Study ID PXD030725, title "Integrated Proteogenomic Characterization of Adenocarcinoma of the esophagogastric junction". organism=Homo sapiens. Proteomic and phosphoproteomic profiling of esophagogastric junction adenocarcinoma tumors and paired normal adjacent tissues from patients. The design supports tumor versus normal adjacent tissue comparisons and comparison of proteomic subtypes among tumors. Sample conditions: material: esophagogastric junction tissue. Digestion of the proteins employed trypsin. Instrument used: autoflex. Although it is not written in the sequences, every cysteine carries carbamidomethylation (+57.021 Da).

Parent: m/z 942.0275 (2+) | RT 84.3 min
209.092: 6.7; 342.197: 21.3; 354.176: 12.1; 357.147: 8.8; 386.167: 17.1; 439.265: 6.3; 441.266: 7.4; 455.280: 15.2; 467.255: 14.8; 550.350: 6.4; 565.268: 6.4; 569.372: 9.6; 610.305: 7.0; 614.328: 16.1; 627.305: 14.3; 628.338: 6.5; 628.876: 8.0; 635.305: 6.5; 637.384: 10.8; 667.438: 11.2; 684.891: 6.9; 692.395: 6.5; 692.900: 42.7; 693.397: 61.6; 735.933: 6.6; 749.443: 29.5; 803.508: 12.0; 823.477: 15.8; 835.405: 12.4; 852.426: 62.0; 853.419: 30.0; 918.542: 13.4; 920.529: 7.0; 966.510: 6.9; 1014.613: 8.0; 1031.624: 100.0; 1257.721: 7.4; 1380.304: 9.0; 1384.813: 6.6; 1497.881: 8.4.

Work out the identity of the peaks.
386.167,y3
627.305,y5
852.426,y7
342.197,b3
455.280,b4
667.438,b6
918.542,b8
1031.624,b9
628.876,b11^2+
692.900,b12^2+
1497.881,b13
749.443,b13^2+
835.405,y7-NH3
354.176,int PQQ
614.328,int PQQLF
693.397,b12^2+ iso1

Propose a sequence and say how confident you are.
EVLLLVHNLPQQLFGY
Confidence: almost certain, 99%
Competing matches: none

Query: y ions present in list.
y3, y5 and y7.

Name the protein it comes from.
Cell adhesion molecule CEACAM1 (CEACAM1, P13688), residues 50 to 65.

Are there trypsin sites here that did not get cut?
No missed cleavages.

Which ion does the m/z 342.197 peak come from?
Assignment for m/z 342.197: b3, i.e. the first 3 residues (EVL), charge 1+.